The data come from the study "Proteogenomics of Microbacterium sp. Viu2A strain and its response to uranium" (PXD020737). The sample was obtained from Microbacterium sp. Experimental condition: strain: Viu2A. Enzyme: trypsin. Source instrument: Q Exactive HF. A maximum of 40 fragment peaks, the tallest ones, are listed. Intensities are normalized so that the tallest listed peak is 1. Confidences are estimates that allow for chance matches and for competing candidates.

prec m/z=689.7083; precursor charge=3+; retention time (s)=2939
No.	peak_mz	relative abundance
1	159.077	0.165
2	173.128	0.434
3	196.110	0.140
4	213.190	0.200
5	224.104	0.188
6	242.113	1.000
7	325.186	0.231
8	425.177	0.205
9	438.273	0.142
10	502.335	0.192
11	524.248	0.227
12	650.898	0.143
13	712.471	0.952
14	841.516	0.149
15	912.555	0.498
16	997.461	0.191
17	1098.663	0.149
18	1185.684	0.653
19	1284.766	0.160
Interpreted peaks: 502.335 = y4 | 712.471 = y6 | 841.516 = y7 | 912.555 = y8 | 1098.663 = y10 | 1185.684 = y11 | 1284.766 = y12 | 159.077 = b2 | 242.113 = b3-H2O | 325.186 = int(PLN) | 425.177 = int(SAEH) | 438.273 = int(PLNL)
Peptide candidates: {"GTTVSAEHVSSVAEPLNLKK": "90%"}
Error: +1.1 ppm
Explained intensity: 75%
Bond coverage: 8 of 19
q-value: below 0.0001
Neutral mass: 2066.103 Da
Order not fixed by the main ion series: G1-T2, T3-H8, S11-V12, P15-L16, N17-K20